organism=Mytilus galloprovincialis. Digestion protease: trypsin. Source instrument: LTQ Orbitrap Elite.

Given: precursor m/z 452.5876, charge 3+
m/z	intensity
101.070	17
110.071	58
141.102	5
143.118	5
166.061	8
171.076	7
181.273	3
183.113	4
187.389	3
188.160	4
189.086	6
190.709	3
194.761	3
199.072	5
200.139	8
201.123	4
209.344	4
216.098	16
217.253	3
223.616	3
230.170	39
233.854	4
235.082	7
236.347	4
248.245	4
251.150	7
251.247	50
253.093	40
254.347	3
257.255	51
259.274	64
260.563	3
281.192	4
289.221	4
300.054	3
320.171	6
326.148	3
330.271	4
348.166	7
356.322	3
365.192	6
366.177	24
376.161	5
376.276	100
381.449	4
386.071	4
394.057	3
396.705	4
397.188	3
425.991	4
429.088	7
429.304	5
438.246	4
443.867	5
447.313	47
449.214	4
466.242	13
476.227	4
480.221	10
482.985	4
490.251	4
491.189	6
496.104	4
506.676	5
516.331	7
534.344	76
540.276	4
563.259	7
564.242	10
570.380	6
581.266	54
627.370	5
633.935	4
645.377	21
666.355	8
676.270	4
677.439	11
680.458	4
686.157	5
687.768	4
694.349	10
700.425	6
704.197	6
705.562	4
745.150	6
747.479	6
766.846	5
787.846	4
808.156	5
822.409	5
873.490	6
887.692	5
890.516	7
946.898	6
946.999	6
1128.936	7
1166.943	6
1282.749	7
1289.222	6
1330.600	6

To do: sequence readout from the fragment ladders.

The neutral mass is 1354.741 Da for the 3+ precursor at m/z 452.5876.

y ladder, read from the C-terminal end, beginning with water plus a proton (19.018):
y1 376.276: +357.258 = K(+229.16)
y2 447.313: +71.037 = A
y3 534.344: +87.031 = S
y? 890.516: +356.172 = a gap that this step does not resolve
From the final y ion to the whole peptide (MH+): 465.23 = a gap that this step does not resolve

Starting from a proton (1.007), the b series reads from the N-terminus:
b2 216.098: +215.091 = a gap (could be N + T, or Q + S, in either order)
b4 466.242: +250.144 = a gap (could be H + L/I, in either order)
b5 581.266: +115.024 = D
b6 694.349: +113.083 = L/I
b7 822.409: +128.060 = Q
From the last b ion up to MH+ less water: 515.33 = a gap that this step does not resolve

Combined: [215.091][250.144]DLQSAK(tmt). These steps give only the mass of each gap. Mass does not tell L from I, so L stands for either.

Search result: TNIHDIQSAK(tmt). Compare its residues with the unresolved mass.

215.091: TN, 215.091 by calculation
250.144: IH, 250.143 by calculation
Whole peptide: calculated 1354.741 Da, measured 1354.741.

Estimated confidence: near certain
Explained peaks: 376.276 -> y1; 534.344 -> y3; 110.071 -> H immonium; 581.266 -> b5; 447.313 -> y2; 253.093 -> int(HD); 230.170 -> tag ion; 366.177 -> int(IHD); 645.377 -> y4-NH3; 101.070 -> Q immonium; 216.098 -> b2; 466.242 -> b4; 564.242 -> b5-NH3; 694.349 -> b6; 480.221 -> int(NIHD); 666.355 -> a6; 563.259 -> b5-H2O; 890.516 -> y6; 251.150 -> int(IH); 516.331 -> y3-H2O; 873.490 -> y6-NH3; 365.192 -> int(NIH); 429.304 -> y2-H2O; 822.409 -> b7; 199.072 -> b2-NH3; 438.246 -> a4; 449.214 -> b4-NH3